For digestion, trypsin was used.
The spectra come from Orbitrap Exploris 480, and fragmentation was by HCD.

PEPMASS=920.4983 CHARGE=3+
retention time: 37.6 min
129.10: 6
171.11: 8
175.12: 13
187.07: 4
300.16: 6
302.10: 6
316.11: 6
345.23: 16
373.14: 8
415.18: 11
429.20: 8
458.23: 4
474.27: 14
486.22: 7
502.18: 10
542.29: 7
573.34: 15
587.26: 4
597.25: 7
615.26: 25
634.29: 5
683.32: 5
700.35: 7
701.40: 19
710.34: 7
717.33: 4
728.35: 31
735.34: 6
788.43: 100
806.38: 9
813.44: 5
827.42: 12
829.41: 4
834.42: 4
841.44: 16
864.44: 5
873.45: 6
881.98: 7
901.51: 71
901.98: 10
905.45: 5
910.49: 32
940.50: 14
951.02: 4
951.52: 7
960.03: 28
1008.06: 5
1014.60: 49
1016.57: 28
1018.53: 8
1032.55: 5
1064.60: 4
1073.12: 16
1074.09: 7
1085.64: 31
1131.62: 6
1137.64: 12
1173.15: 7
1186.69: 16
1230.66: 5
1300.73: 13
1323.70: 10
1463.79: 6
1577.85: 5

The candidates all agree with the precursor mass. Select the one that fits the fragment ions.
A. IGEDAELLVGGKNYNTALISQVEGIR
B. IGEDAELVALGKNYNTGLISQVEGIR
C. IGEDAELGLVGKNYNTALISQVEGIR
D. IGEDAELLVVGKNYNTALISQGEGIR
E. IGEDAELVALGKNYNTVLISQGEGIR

The answer is A.

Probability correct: 0.99
Marked peaks:
* 171.11 = b2
* 175.12 = y1
* 187.07 = int. GE
* 300.16 = b3
* 302.10 = int. GED
* 316.11 = int. EDA
* 345.23 = y3
* 373.14 = int. GEDA
* 415.18 = b4
* 429.20 = int. DAEL
* 458.23 = a5
* 474.27 = y4
* 486.22 = b5
* 573.34 = y5
* 597.25 = b6-H2O
* 615.26 = b6
* 700.35 = a7
* 701.40 = y6
* 710.34 = b7-H2O
* 728.35 = b7
* 788.43 = y7
* 813.44 = a8
* 829.41 = b16-NH3^2
* 841.44 = b8
* 864.44 = b17-H2O^2
* 873.45 = b17^2
* 881.98 = y16^2
* 901.51 = y8
* 901.98 = y17-NH3^2
* 910.49 = y17^2
* 940.50 = b9
* 951.02 = y18-H2O^2
* 951.52 = y18-NH3^2
* 960.03 = y18^2
* 1008.06 = y19-NH3^2
* 1014.60 = y9
* 1016.57 = y19^2
* 1064.60 = y20-NH3^2
* 1073.12 = y20^2
* 1085.64 = y10
* 1137.64 = y21^2
* 1173.15 = y22^2
* 1186.69 = y11
* 1230.66 = y23^2
* 1300.73 = y12
* 1323.70 = y25^2
* 1463.79 = y13
* 1577.85 = y14